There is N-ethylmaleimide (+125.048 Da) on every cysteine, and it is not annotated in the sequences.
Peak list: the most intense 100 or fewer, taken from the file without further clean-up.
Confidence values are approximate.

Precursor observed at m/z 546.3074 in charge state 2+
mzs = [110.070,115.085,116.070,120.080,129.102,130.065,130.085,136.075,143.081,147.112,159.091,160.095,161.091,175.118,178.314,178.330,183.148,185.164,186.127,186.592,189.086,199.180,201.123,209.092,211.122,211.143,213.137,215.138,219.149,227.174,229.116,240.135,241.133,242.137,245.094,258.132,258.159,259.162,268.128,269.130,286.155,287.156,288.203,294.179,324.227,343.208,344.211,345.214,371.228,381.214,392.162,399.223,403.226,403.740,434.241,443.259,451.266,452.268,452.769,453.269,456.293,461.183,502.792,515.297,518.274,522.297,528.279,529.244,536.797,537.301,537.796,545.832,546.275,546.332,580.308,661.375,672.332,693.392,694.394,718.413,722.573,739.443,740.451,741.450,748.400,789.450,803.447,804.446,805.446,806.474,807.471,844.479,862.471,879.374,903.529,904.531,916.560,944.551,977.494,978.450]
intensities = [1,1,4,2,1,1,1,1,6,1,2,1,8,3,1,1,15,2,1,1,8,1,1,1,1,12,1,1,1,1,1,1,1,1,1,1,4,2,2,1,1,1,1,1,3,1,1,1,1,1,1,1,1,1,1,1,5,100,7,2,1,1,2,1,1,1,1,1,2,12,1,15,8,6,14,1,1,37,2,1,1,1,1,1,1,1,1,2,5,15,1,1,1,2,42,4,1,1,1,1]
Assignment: STPLLEYLR
Confidence in the match: very strong, 99%
Other contenders: none
Chemical formula: C50H82N12O15
Precursor error: -1.8 ppm
Share of listed intensity explained: 75%
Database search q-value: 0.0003
Stretches of unproven order: none
What each peak is:
* 136.075 = Imm-Y
* 161.091 = a(2)
* 175.118 = y(1)
* 183.148 = internal PL-28
* 189.086 = b(2)
* 199.180 = internal LL-28
* 211.143 = internal PL
* 227.174 = internal LL
* 268.128 = b(3)-18
* 269.130 = b(3)-18 isotope
* 288.203 = y(2)
* 324.227 = internal PLL
* 371.228 = a(4)
* 381.214 = b(4)-18
* 399.223 = b(4)
* 403.740 = y(6)^2
* 434.241 = y(3)-17
* 443.259 = y(7)-18^2
* 451.266 = y(3)
* 452.268 = y(7)^2
* 452.769 = y(7)^2 isotope
* 453.269 = internal PLLE
* 502.792 = y(8)^2
* 537.301 = p-18^2
* 580.308 = y(4)
* 693.392 = y(5)
* 694.394 = y(5) isotope
* 789.450 = y(6)-17
* 806.474 = y(6)
* 807.471 = y(6) isotope
* 903.529 = y(7)
* 904.531 = y(7) isotope

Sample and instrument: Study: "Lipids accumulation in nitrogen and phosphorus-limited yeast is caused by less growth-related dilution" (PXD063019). Organisms in this study: Yarrowia lipolytica and Rhodotorula toruloides. Conditions of this sample: strain: IFO0880; material: cells; method: label-free data-dependent acquisition, Orbitrap Fusion Lumos. The sample was digested using trypsin. How were the ions fragmented? By HCD.